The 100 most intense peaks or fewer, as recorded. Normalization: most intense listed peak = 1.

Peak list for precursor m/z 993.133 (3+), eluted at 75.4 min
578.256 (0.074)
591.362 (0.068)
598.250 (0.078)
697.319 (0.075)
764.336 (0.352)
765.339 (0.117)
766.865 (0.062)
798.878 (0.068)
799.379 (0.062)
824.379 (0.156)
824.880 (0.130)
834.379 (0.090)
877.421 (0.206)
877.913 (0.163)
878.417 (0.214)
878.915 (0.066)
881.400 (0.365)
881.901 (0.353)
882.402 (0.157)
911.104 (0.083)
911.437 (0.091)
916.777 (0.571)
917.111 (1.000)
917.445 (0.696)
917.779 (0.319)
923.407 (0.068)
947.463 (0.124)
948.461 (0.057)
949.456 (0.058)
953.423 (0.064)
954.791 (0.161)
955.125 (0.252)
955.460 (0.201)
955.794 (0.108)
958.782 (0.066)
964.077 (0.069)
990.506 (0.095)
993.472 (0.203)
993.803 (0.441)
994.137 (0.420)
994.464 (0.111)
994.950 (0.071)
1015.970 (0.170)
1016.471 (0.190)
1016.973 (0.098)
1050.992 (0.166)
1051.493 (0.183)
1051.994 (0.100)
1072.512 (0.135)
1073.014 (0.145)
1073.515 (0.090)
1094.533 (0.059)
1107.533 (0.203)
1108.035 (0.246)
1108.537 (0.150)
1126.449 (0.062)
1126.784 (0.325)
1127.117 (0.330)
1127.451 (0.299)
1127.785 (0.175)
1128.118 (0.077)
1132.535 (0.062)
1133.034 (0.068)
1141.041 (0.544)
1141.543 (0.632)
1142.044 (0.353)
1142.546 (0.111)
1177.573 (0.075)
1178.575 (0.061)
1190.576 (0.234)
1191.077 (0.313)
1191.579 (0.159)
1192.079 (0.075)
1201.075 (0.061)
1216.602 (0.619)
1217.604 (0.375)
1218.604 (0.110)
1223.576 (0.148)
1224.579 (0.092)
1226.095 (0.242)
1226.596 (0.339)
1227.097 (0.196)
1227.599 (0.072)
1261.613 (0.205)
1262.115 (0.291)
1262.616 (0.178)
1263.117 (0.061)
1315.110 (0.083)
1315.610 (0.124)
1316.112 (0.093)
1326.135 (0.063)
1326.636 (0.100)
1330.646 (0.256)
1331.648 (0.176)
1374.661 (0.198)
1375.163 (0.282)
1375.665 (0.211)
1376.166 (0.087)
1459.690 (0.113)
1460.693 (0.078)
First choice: DNPEAAVHIFEGTHENPELIWNDSSR 99%
PTMs: none
Explained intensity: 81%
Bond coverage: 20 of 25
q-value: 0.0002
Order not shown by the fragments: G12-T13, P17-E18, N22-D23, S24-R26
Ions assigned:
578.26 y5
764.34 y6
877.42 y7
990.51 y8
1216.60 y10
1330.65 y11
1459.69 y12
798.88 y13++
1015.97 y17++
1072.51 y18++
1141.04 y19++
1190.58 y20++
1226.10 y21++
1261.61 y22++
1326.14 y23++
1374.66 y24++
916.78 y24+++
954.79 y25+++
598.25 b6
697.32 b7
834.38 b8
947.46 b9
1094.53 b10
1223.58 b11
824.38 b15++
881.40 b16++
1050.99 b19++
1107.53 b20++
1315.11 b23++
1132.54 y19-NH3++
765.34 y6 isotope
799.38 y13++ isotope
824.88 b15++ isotope
878.42 y7 isotope
881.90 b16++ isotope
882.40 b16++ 2nd isotope
917.11 y24+++ isotope
917.45 y24+++ 2nd isotope
917.78 y24+++ 3rd isotope
948.46 b9 isotope
955.13 y25+++ isotope
955.46 y25+++ 2nd isotope
955.79 y25+++ 3rd isotope
1016.47 y17++ isotope
1016.97 y17++ 2nd isotope
1051.49 b19++ isotope
1051.99 b19++ 2nd isotope
1073.01 y18++ isotope
1073.52 y18++ 2nd isotope
1108.04 b20++ isotope
1108.54 b20++ 2nd isotope
1133.03 y19-NH3++ isotope
1141.54 y19++ isotope
1142.04 y19++ 2nd isotope
1142.55 y19++ 3rd isotope
1191.08 y20++ isotope
1191.58 y20++ 2nd isotope
1192.08 y20++ 3rd isotope
1217.60 y10 isotope
1218.60 y10 2nd isotope
1224.58 b11 isotope
1226.60 y21++ isotope
1227.10 y21++ 2nd isotope
1227.60 y21++ 3rd isotope
1262.12 y22++ isotope
1262.62 y22++ 2nd isotope
1263.12 y22++ 3rd isotope
1315.61 b23++ isotope
1316.11 b23++ 2nd isotope
1326.64 y23++ isotope
1331.65 y11 isotope
1375.16 y24++ isotope
1375.67 y24++ 2nd isotope
1376.17 y24++ 3rd isotope
1460.69 y12 isotope

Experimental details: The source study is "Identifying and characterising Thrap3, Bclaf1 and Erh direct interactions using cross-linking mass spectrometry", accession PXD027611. The analysed material came from Mus musculus. Conditions of this sample: strain: mouse embryonic stem cells; material: nuclear extract; treatment: DSSO cross-linking; extract: anti-ARID1A immunoprecipitation, high-pH reversed-phase fractionated. The protease used was trypsin. MS/MS on Orbitrap Fusion Lumos, fragmentation by CID.